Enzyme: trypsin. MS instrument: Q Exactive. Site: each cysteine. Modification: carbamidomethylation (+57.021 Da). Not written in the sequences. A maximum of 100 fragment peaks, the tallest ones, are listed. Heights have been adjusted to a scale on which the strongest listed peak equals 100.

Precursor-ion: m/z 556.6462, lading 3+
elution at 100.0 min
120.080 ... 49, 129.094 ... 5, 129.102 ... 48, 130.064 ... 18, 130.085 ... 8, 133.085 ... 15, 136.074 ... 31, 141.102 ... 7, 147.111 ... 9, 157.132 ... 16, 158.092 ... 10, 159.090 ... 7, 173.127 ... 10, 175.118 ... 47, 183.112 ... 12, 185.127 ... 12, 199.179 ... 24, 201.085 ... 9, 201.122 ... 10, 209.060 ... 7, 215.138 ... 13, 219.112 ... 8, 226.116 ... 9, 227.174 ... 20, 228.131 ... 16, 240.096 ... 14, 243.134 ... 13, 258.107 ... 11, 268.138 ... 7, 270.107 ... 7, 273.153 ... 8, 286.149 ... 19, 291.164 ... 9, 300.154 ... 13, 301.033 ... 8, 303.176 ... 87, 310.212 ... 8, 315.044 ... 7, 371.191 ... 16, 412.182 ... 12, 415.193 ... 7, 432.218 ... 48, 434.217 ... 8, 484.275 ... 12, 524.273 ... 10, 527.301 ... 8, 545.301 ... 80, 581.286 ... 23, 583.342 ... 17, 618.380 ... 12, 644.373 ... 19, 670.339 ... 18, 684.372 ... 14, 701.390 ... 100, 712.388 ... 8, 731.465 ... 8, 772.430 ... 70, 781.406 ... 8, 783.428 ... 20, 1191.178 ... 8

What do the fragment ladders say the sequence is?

The precursor is at m/z 556.6462, its charge is 3+, and its neutral mass is 1666.917 Da.

y series read C-terminus first; origin at water plus a proton (19.018):
y1 175.118: +156.100 = R
y2 303.176: +128.058 = Q
y3 432.218: +129.042 = E
y4 545.301: +113.083 = L/I
y5 644.373: +99.072 = V
y6 701.390: +57.017 = G
y7 772.430: +71.040 = A
From the last y ion up to MH+: 895.49 = residues not identified by this step

From the N-terminus, the b series, with one proton (1.007) as its origin:
b2 227.174: +226.167 = possibly L/I + L/I
b4 484.275: +257.101 = a mass that would fit A + W, or C(+57.02) + P, or E + Q
b5 583.342: +99.067 = V
b6 712.388: +129.046 = E
b7 783.428: +71.040 = A

b 783.428 plus y 772.430 differs from the neutral mass plus two protons by 113.07 = L/I

Result: [gap 226.167][gap 257.101]VEALAGVLEQR, incomplete where a mass is shown. Mass does not tell L from I, so L stands for either.

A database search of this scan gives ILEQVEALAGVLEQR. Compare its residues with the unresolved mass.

IL weighs 226.168, for the gap of 226.167.
EQ weighs 257.101, for the gap of 257.101.
The peptide's calculated mass is 1666.925 Da.

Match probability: 0.99
Ion assignments: {"internal-AL-CO": 157.132, "y1-NH3": 158.092, "y1": 175.118, "internal-AL": 185.127, "a2": 199.179, "internal-EA": 201.085, "internal-LE-CO": 215.138, "b2": 227.174, "internal-QV": 228.131, "internal-EQ-H2O": 240.096, "internal-LE": 243.134, "internal-EQ": 258.107, "y4 2+": 273.153, "y2-NH3": 286.149, "internal-VEA": 300.154, "y2": 303.176, "internal-LEQ": 371.191, "y3-NH3": 415.193, "y3": 432.218, "b4": 484.275, "y4": 545.301, "b5": 583.342, "y5": 644.373, "y6": 701.390, "b6": 712.388, "y7": 772.430, "b7": 783.428}